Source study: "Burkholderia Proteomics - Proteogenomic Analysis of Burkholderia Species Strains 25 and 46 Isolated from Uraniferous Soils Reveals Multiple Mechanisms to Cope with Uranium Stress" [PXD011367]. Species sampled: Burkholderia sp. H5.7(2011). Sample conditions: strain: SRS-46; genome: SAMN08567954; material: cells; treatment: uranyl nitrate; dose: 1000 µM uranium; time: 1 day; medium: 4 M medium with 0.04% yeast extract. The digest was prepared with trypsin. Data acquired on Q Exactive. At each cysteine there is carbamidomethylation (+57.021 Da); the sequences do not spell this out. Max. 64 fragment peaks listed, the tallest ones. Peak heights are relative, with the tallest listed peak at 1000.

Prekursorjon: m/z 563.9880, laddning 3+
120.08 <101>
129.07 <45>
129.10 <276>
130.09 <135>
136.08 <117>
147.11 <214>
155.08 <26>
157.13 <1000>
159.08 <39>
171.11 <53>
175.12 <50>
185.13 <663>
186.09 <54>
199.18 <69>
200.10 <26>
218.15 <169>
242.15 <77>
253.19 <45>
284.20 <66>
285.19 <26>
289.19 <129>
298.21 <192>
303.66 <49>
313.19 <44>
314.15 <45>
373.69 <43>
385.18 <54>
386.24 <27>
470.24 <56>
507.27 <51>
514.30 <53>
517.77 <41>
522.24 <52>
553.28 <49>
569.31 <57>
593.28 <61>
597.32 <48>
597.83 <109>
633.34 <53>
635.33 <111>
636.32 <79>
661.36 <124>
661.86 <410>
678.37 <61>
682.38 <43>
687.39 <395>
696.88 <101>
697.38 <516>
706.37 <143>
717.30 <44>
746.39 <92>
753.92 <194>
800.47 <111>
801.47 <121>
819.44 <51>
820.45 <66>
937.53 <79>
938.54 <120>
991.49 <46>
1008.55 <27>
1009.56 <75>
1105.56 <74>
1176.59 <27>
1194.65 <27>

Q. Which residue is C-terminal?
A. That is lysine (K).

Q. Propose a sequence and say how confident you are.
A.
- AIIAGAGGAAHLPGMLAAK (99%)

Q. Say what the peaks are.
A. 129.07: int. AG; 129.10: y(1)-H2O; 130.09: y(1)-NH3; 147.11: y(1); 155.08: int. PG; 157.13: a(2); 185.13: b(2); 186.09: int. GAG; 200.10: int. AGA; 218.15: y(2); 242.15: int. IAG; 289.19: y(3); 298.21: b(3); 313.19: int. IAGA; 470.24: int. PGMLA; 597.32: y(13)²⁺; 661.36: y(15)²⁺; 682.38: b(9); 687.39: y(7); 696.88: y(16)²⁺; 800.47: y(8); 937.53: y(9); 1008.55: y(10)

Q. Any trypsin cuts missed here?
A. It has none.

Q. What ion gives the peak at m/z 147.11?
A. For m/z 147.11, the assignment is y(1): the last residue (K), charge 1+.

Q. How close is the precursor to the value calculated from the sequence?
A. The calculated value is m/z 563.9871, and the resulting error is +1.5 ppm.